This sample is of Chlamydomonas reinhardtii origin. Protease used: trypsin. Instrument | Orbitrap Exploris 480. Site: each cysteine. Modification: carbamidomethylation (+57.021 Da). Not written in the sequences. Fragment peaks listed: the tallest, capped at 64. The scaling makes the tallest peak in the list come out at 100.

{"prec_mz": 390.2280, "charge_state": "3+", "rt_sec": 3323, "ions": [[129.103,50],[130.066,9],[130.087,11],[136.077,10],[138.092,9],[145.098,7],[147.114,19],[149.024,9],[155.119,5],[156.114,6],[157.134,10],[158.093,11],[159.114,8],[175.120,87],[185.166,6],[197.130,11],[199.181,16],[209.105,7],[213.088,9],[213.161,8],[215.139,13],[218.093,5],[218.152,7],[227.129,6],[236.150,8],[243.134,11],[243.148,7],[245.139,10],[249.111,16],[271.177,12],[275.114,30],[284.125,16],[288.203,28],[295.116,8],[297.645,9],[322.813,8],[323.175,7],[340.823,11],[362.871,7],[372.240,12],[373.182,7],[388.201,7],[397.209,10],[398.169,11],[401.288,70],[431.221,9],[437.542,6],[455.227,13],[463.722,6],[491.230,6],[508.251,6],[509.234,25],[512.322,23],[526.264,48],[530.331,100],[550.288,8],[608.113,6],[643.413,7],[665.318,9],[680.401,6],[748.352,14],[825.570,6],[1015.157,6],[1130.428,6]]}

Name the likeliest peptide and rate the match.
KNPDALELIR [secure, 99%]

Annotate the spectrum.
158.093: y1-NH3, 175.120: y1, 213.088: int(PD), 215.139: int(LE-CO), 243.134: int(LE), 243.148: b2, 271.177: y2-NH3, 284.125: int(PDA), 288.203: y2, 323.175: b3-NH3, 397.209: int(PDAL), 398.169: int(NPDA), 401.288: y3, 455.227: b4, 508.251: b5-H2O, 509.234: b5-NH3, 512.322: y4-H2O, 526.264: b5, 530.331: y4, 643.413: y5

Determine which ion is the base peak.
m/z 530.331 is y4: the last 4 residues (ELIR), charge 1+.